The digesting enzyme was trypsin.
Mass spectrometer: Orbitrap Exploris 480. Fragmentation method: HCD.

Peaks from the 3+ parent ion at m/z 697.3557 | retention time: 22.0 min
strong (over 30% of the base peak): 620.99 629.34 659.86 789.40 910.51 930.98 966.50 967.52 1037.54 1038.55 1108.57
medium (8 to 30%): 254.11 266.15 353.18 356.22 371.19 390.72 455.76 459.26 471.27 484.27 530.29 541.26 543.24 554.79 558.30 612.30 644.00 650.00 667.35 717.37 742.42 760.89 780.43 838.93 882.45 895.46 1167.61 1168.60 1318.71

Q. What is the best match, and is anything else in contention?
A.
1) AASPSVGSDPLAAADIHASGPAK [99%]

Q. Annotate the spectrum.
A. y20+++ = 620.99, y14++ = 659.86, y17++ = 789.40, y11 = 1037.54, y10 = 966.50, y20++ = 930.98, y12 = 1108.57, y9 = 895.46, y18++ = 838.93, y19++ = 882.45, y7 = 667.35, y14 = 1318.71, int PSVGSD = 543.24, y21+++ = 650.00, y6 = 530.29, y8 = 780.43, y12++ = 554.79, y5 = 459.26, int SPSV = 371.19, y8++ = 390.72, y15++ = 717.37, y16++ = 760.89